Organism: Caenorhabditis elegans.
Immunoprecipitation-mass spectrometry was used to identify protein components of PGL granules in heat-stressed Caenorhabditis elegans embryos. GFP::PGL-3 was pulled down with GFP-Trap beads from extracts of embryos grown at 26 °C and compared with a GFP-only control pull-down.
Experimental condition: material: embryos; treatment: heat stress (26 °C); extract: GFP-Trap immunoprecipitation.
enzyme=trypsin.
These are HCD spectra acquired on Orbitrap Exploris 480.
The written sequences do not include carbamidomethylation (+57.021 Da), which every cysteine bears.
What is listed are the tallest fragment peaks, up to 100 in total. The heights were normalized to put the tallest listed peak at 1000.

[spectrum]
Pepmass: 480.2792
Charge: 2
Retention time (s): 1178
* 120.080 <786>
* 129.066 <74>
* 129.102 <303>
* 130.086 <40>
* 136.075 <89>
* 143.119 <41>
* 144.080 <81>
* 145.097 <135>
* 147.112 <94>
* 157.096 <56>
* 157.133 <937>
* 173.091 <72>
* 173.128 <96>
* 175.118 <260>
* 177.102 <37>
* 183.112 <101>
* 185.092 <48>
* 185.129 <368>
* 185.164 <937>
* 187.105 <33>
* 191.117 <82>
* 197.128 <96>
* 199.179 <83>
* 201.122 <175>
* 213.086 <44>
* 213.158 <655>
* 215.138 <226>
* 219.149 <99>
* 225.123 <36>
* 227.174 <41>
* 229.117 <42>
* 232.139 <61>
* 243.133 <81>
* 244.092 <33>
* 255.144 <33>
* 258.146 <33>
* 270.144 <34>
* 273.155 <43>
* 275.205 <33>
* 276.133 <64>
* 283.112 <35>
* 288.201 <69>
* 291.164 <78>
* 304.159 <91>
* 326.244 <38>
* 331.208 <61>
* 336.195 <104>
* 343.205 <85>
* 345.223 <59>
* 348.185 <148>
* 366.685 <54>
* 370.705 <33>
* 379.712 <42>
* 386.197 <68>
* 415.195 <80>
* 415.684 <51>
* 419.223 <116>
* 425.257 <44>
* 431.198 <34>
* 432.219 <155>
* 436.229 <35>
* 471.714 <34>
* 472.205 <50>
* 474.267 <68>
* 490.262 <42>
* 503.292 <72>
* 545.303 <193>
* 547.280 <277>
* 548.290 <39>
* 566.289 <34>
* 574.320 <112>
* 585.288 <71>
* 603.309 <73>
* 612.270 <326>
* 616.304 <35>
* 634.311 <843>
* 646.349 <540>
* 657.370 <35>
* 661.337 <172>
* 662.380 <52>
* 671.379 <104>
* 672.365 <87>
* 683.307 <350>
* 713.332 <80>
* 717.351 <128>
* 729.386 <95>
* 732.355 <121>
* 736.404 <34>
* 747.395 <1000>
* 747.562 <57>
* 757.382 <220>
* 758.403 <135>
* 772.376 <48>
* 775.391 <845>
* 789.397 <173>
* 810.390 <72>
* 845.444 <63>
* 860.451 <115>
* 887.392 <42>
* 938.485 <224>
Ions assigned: y1 = 147.112, y3 = 291.164, y4 = 348.185, y5 = 419.223, y6 = 490.262, y7 = 547.280, y8 = 634.311, y9 = 747.395, b2 = 213.158, b3 = 326.244, y1-H2O = 129.102, y1-NH3 = 130.086, y2-NH3 = 187.105, y3-H2O = 273.155, y8-H2O = 616.304, y9-H2O = 729.386, a2 = 185.164
Potential peptides: {"VLLSGAAGSGK": "firm"}
Modified residues: none
Elemental formula: C41H74N12O14
Monoisotopic mass: 958.5447 Da
Precursor error: -0.9 ppm
Protein match: Probable adenylate kinase isoenzyme ZK673.2 (ZK673.2, Q09629)
Location: 4-14
Neutral mass: 958.544 Da
Stretches of unproven order: V1-L2, S9-G10